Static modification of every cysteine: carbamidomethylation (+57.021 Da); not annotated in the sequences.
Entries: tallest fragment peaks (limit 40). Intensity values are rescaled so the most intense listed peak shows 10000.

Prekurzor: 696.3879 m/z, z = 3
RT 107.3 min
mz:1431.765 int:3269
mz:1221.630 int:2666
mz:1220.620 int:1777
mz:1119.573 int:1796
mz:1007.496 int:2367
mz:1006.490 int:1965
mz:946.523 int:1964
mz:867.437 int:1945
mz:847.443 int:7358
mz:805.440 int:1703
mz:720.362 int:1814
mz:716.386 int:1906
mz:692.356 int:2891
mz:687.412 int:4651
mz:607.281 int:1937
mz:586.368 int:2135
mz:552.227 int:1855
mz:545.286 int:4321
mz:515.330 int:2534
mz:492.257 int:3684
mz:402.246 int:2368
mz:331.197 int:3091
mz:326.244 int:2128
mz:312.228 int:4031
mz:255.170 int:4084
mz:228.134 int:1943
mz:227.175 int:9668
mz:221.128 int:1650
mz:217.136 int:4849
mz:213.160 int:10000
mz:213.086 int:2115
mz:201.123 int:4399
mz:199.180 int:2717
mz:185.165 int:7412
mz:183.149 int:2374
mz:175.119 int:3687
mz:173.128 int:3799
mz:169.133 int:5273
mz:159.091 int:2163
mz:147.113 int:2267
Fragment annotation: y1 at 175.119, a2 at 185.165, b2 at 213.160, b3 at 312.228, int LVL at 326.244, y3 at 402.246, y4 at 515.330, y5 at 586.368, y6 at 687.412, y7 at 847.443
Proposed sequence: VLVLLSGGVDSTVCTALLNR (90%)
Mods: only the fixed ones | Bonds covered: 8 of 19 | Organism: Homo sapiens | Residues whose order the peaks leave open: V1-L2, L4-V13, L18-N19

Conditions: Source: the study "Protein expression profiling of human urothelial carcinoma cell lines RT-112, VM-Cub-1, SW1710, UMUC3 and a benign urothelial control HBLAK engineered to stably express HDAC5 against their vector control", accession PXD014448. The sample comes from Homo sapiens. The sample: strain: UM-UC-3; material: cultured cells; genotype: empty vector control; health: urothelial carcinoma; medium: DMEM GlutaMAX with 10% fetal calf serum. Digestion enzyme: trypsin. Run on Q Exactive, fragmented with HCD.